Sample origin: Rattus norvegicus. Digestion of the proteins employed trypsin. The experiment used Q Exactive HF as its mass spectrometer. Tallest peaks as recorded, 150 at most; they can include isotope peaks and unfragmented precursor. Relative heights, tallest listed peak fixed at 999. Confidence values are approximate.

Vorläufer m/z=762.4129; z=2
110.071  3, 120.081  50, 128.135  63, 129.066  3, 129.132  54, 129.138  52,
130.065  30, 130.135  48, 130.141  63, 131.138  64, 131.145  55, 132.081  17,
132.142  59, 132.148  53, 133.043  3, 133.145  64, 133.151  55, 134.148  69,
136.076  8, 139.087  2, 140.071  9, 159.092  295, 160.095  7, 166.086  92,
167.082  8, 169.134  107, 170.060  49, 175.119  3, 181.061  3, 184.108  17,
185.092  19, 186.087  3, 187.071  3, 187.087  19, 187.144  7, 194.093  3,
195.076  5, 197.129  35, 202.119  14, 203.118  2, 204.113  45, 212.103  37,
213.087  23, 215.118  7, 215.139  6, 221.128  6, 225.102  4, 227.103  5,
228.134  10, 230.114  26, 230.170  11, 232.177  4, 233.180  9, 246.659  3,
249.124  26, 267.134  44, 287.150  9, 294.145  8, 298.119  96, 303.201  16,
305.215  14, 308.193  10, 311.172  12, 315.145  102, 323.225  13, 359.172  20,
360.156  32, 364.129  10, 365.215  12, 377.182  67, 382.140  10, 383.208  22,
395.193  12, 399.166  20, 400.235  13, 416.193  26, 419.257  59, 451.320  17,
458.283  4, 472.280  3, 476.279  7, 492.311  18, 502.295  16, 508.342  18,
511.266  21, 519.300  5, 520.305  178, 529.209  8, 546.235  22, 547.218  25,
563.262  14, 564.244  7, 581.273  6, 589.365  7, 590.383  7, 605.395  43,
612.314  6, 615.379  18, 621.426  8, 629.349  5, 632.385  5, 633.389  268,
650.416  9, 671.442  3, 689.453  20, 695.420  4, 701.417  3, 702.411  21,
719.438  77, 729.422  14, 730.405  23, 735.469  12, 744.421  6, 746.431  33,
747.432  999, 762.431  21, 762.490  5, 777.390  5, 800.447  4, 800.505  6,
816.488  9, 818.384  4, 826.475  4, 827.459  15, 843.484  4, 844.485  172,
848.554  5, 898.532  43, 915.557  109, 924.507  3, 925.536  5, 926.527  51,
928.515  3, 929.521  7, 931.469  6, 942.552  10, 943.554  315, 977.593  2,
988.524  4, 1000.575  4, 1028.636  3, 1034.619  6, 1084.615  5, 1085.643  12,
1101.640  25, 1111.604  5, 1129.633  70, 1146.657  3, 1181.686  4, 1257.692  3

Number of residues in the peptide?
10 residues.

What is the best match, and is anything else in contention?
[+304.2071]-NTLNPVWQTF [secure]

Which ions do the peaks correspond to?
120.081,Imm-F
128.135,reporter ion
129.132,reporter ion
129.138,reporter ion
130.135,reporter ion
130.141,reporter ion
131.138,reporter ion
131.145,reporter ion
132.142,reporter ion
132.148,reporter ion
133.145,reporter ion
133.151,reporter ion
134.148,reporter ion
159.092,Imm-W
160.095,Imm-W iso1
166.086,y1
169.134,int. PV-CO
184.108,int. NP-CO
187.144,int. TL-CO
197.129,int. PV
202.119,int. QT-CO
212.103,int. NP
215.139,int. TL
228.134,int. LN
230.114,int. QT
249.124,y2-H2O
267.134,y2
287.150,int. WQ-CO
305.215,tag ion
311.172,int. NPV
315.145,int. WQ
377.182,y3-H2O
383.208,int. PVW
395.193,y3
416.193,int. WQT
419.257,b1
492.311,a2
502.295,b2-H2O
511.266,int. PVWQ
520.305,b2
563.262,y4-H2O
564.244,y4-NH3
581.273,y4
605.395,a3
612.314,int. PVWQT
615.379,b3-H2O
633.389,b3
719.438,a4
729.422,b4-H2O
730.405,b4-NH3
747.432,b4
777.390,y6
816.488,a5
826.475,b5-H2O
827.459,b5-NH3
844.485,b5
915.557,a6
925.536,b6-H2O
926.527,b6-NH3
943.554,b6
1101.640,a7
1129.633,b7
1257.692,b8

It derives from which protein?
Copine-5 (Cpne5, A0A8I6A0U5), residues 240 to 249.

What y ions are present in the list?
y1, y2, y3, y4 and y6.